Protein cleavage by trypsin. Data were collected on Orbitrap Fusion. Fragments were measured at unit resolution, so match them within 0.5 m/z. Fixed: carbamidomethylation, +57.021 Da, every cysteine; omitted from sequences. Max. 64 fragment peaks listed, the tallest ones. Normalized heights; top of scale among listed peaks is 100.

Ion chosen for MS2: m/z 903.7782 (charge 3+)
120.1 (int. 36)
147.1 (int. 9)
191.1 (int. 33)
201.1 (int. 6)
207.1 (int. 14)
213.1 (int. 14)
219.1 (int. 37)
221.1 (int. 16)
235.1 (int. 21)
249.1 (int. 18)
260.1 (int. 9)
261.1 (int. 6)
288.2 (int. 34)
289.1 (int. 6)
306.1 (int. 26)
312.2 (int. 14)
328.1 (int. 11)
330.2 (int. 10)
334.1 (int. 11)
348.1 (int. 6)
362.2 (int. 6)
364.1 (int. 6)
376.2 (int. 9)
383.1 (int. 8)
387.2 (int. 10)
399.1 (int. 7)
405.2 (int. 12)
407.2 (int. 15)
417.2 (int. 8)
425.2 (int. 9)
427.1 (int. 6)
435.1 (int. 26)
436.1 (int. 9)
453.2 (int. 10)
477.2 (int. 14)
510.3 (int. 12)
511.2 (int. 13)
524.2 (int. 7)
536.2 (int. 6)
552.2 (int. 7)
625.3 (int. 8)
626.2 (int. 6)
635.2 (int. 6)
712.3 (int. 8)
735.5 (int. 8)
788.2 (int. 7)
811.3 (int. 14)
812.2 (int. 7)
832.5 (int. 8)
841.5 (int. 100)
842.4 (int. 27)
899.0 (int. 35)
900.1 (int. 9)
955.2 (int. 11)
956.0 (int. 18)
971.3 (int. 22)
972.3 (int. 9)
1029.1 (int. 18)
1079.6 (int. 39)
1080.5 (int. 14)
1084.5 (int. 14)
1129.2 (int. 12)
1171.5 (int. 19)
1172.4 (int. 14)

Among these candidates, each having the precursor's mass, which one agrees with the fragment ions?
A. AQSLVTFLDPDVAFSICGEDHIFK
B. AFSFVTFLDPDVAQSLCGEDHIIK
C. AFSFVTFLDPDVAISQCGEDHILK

B (AFSFVTFLDPDVAQSLCGEDHIIK).

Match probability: 0.99
Assignments:
y1: 147.1
y2: 260.1
y4: 510.3
y5: 625.3
y7: 811.3
y8: 971.3
y9: 1084.5
y10: 1171.5
y13(2+): 735.5
y15(2+): 841.5
y16(2+): 899.0
y17(2+): 955.2
y18(2+): 1029.1
y19(2+): 1079.6
y20(2+): 1129.2
b2: 219.1
b3: 306.1
b4: 453.2
b5: 552.2
y15-H2O(2+): 832.5
b2-H2O: 201.1
b4-H2O: 435.1
b6-H2O: 635.2
a2: 191.1
a5: 524.2
imm. F: 120.1
b4-H2O M+1: 436.1
y7 M+1: 812.2
y8 M+1: 972.3
y10 M+1: 1172.4